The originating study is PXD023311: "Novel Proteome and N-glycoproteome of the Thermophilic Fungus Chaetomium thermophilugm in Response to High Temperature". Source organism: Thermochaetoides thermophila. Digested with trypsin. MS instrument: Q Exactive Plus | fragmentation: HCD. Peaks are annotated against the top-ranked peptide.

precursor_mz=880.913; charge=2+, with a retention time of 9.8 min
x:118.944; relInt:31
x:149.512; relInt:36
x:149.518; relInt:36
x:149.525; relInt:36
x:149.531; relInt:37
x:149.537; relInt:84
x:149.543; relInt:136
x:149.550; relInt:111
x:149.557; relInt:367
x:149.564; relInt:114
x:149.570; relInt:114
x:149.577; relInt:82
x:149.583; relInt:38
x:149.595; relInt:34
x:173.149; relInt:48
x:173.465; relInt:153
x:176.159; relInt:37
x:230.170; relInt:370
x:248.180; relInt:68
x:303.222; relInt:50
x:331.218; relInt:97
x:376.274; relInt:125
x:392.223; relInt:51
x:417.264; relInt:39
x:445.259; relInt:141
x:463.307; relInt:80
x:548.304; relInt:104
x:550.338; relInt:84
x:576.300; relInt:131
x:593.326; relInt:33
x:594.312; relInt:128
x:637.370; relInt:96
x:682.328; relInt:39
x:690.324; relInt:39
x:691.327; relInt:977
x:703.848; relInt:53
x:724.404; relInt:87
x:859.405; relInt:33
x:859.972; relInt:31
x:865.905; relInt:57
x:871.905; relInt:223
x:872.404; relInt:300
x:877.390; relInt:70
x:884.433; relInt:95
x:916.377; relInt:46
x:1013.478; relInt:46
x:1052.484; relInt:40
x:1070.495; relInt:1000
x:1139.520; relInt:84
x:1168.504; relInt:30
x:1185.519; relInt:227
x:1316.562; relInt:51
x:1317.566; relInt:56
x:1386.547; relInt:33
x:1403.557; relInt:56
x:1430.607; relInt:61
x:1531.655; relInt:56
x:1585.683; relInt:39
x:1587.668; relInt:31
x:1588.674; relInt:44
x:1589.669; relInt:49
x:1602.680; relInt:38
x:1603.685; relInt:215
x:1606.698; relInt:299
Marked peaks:
y1 +K(+229.16): 376.274
y2 +S: 463.307
y3 +S: 550.338
y4 +S: 637.370
y5 +S: 724.404
y6 +C(+57.02): 884.433
y7 +E: 1013.478
y8 +G: 1070.495
y9 +N(+0.98): 1185.519
y10 +M: 1316.562
y11 +N: 1430.607
b1 +(+229.16)-T: 331.218
b2 +N: 445.259
b3 +M: 576.300
b4 +N(+0.98): 691.327
b6 +GE: 877.390
y8-H2O: 1052.484
y9-NH3: 1168.504
a1: 303.222
a2: 417.264
a3: 548.304
p-H2O(2+): 871.905
p-NH3(2+): 872.404
intact tag: 230.170
y10 iso1: 1317.566
Best match: (+229.16)-TNMN(+0.98)GEC(+57.02)SSSSK(+229.16)
Match confidence: 99%
Modifications: a TMT 6/10/11-plex tag on the N-terminus, deamidation on N4, carbamidomethylation on C7 and a TMT 6/10/11-plex tag on K12 | Monoisotopic mass: 1759.8122 Da | Share of listed intensity explained: 60% | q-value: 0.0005 | Protein match: Lysine decarboxylase-like protein (CTHT_0028220, G0S7I1) | Position in protein: 92-103 | Order not fixed by the main ion series: none